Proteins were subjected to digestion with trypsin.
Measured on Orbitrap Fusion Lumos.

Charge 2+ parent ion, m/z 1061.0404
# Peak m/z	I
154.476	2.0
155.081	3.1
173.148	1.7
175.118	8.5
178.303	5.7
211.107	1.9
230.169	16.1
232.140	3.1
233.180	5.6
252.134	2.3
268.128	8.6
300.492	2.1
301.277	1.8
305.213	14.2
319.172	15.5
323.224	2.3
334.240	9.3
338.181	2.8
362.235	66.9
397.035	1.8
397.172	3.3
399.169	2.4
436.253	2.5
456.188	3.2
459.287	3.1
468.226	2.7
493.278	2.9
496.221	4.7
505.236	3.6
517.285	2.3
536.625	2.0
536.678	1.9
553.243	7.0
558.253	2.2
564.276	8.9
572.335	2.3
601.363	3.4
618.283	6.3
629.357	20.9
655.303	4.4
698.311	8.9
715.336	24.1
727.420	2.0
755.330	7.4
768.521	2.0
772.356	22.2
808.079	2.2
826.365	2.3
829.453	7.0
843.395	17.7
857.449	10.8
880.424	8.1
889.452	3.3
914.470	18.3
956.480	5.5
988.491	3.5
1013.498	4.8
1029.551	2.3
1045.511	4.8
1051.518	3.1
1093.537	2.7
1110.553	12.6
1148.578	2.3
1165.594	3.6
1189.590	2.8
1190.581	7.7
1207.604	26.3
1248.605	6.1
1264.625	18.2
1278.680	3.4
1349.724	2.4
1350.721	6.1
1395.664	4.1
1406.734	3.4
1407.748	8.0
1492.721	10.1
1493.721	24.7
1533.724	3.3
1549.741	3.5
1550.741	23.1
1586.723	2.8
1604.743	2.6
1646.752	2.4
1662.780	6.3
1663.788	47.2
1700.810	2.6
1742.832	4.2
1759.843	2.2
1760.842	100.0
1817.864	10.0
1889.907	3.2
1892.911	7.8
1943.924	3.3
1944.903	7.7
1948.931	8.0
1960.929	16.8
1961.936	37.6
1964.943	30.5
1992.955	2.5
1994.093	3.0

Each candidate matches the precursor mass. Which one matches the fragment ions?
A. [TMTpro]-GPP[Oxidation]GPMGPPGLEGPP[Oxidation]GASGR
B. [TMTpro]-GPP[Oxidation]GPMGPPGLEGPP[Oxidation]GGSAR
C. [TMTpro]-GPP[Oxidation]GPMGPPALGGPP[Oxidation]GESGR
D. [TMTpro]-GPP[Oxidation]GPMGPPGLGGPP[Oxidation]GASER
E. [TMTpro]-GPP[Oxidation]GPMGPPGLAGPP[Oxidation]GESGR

Choose E, [TMTpro]-GPP[Oxidation]GPMGPPGLAGPP[Oxidation]GESGR. The counts of b and y ions that match are 25 for A, 22 for B, 26 for C, 21 for D and 29 for E.

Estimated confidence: fairly confident
Peak assignments:
int GP: 155.081
y1: 175.118
int PP[Oxidation]: 211.107
y2: 232.140
int GPP: 252.134
int PP[Oxidation]G: 268.128
tag ion: 305.213
y3: 319.172
a1: 334.240
b1: 362.235
int PP[Oxidation]GE: 397.172
int P[Oxidation]GPM: 399.169
int PPGLA: 436.253
int P[Oxidation]GPMG: 456.188
b2: 459.287
int PPGLAG: 493.278
int PP[Oxidation]GPM: 496.221
y5: 505.236
int PP[Oxidation]GPMG: 553.243
b3: 572.335
a4: 601.363
y6: 618.283
b4: 629.357
y7-17: 698.311
y7: 715.336
y8-17: 755.330
y8: 772.356
y9-17: 826.365
a6: 829.453
y9: 843.395
b6: 857.449
y19^2: 880.424
b7: 914.470
y10: 956.480
y11: 1013.498
y12: 1110.553
b10: 1165.594
y13-18: 1189.590
y13-17: 1190.581
y13: 1207.604
y14: 1264.625
b11: 1278.680
b12: 1349.724
y15: 1395.664
b13: 1406.734
y16: 1492.721
y17: 1549.741
y18: 1662.780
y19: 1759.843